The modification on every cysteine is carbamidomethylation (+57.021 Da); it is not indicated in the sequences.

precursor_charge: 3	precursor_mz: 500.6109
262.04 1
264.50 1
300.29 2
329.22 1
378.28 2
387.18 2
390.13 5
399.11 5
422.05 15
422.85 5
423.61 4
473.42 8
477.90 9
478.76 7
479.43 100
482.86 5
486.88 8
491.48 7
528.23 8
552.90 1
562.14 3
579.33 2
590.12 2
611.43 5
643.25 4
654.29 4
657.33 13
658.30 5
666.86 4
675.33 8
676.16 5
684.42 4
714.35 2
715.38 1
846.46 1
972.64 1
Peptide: R(+6.02)HVEEGK(+4.03)M(+15.99)EVQK(+4.03)
Confidence: 99%
PTMs: a heavy SILAC label on R1, a SILAC label on K7, oxidation on M8 and a SILAC label on K12 | Formula: C55[13C]6H96[2H]8N20O21S | Calculated mass: 1498.8109 Da | Mass error: -0.0 ppm | Matched intensity: 33% | Backbone bonds with an ion: 8 of 11 | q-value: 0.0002 | Source protein: Isoform 2 of Sorting nexin-18 (SNX18, Q96RF0-2)
Marked peaks: [(422.05, "y7 2+"), (657.33, "b5"), (477.90, "y8-H2O 2+"), (528.23, "b4"), (675.33, "b11 2+"), (486.88, "y8 2+"), (399.11, "b3"), (611.43, "b10 2+"), (658.30, "b5 isotope"), (654.29, "y5"), (714.35, "b6"), (378.28, "y3"), (846.46, "b7"), (715.38, "b6 isotope")]

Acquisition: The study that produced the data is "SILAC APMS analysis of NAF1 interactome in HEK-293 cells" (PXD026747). Sample species: Homo sapiens. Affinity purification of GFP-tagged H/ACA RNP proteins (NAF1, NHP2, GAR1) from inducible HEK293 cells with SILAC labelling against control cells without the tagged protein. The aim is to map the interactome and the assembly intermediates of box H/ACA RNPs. Digestion of the proteins employed trypsin. The experiment used LTQ Orbitrap Elite as its mass spectrometer. MS2 resolution: low (0.5 m/z tolerance).